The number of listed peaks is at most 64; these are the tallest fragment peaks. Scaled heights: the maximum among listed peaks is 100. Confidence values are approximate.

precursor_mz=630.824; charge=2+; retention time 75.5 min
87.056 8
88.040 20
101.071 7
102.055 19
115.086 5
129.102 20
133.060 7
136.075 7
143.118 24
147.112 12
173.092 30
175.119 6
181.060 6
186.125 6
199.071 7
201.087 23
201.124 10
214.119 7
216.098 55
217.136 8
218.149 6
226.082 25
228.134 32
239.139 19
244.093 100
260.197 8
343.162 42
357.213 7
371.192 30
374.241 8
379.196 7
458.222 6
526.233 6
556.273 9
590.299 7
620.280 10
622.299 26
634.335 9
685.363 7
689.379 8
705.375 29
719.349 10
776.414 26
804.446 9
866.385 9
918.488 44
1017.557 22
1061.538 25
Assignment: NEVNVASSELAK [99%]
Share of listed intensity explained: 52%; Cleavages seen: 7 of 11; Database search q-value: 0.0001; Precursor neutral mass: 1259.633 Da; Residues whose order the peaks leave open: N1-E2, S7-L10
Interpreted peaks: 244.093 b2, 216.098 a2, 918.488 y9, 343.162 b3, 705.375 y7, 226.082 b2-H2O, 1017.557 y10, 129.102 y1-H2O, 102.055 imm(E), 147.112 y1, 201.124 y2-NH3, 556.273 b5, 804.446 y8, 634.335 y6, 87.056 a1, 214.119 int. VN, 186.125 int. VN-CO, 218.149 y2

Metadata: The sample: organism: Thalassiosira pseudonana; strain: CCMP1335; material: whole cells; treatment: zinc added (no cobalt); time: log phase; medium: EDTA-buffered trace metal seawater medium. Digestion protease: trypsin. Note that the instrument was Q Exactive.